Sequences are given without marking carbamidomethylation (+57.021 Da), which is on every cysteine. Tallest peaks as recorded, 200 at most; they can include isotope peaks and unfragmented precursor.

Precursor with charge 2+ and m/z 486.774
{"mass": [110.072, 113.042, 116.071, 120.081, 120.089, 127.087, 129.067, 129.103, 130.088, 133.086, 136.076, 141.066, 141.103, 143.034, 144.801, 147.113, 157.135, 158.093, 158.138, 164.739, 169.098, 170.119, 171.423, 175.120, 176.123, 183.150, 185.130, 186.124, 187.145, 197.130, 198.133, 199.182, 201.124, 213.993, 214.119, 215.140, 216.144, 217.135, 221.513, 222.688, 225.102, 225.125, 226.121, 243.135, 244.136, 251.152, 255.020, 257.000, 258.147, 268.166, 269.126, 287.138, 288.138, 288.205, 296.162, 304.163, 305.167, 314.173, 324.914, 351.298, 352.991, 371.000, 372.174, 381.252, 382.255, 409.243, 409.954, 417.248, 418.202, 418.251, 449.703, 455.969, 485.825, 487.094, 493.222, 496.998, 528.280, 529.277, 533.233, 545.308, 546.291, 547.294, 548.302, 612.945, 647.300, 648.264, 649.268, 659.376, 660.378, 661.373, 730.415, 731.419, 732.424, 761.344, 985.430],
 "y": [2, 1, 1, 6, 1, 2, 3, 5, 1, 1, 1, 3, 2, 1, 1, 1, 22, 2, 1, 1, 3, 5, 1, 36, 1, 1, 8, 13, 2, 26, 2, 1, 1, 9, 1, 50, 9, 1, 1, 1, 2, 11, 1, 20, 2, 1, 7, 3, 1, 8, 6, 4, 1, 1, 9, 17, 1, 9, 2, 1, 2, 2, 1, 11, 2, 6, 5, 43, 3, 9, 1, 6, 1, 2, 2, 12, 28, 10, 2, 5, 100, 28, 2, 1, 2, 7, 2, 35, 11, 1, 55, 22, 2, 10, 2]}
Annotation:
m/z 175.120: y1
m/z 304.163: y2
m/z 417.248: y3
m/z 546.291: y4
m/z 659.376: y5
m/z 730.415: y6
m/z 243.135: b2
m/z 314.173: b3
m/z 158.093: y1-17
m/z 287.138: y2-17
m/z 528.280: y4-18
m/z 225.125: b2-18
m/z 296.162: b3-18
m/z 409.243: b4-18
m/z 215.140: a2
m/z 157.135: LA-28 internal
m/z 185.130: LA internal
m/z 158.138: LA-28 internal isotope
m/z 176.123: y1 isotope
m/z 216.144: a2 isotope
m/z 244.136: b2 isotope
m/z 305.167: y2 isotope
m/z 418.251: y3 isotope
m/z 547.294: y4 isotope
m/z 548.302: y4 2nd isotope
m/z 660.378: y5 isotope
m/z 731.419: y6 isotope
m/z 732.424: y6 2nd isotope
Possible identities:
1) ELAIQ(+0.98)IER (99%)
Formula: C42H73N11O15 | Calculated monoisotopic mass: 971.5288 Da | Share of listed intensity explained: 71% | Bonds covered: 6 of 7 | Source protein: Probable ATP-dependent RNA helicase DDX59 (DDX59, Q5T1V6) | Residues: 282-289 | Protein's organism: Homo sapiens | Order not shown by the fragments: E1-L2

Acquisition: The origin of the sample is Homo sapiens. Digestion enzyme: trypsin. MS/MS fragmentation: HCD.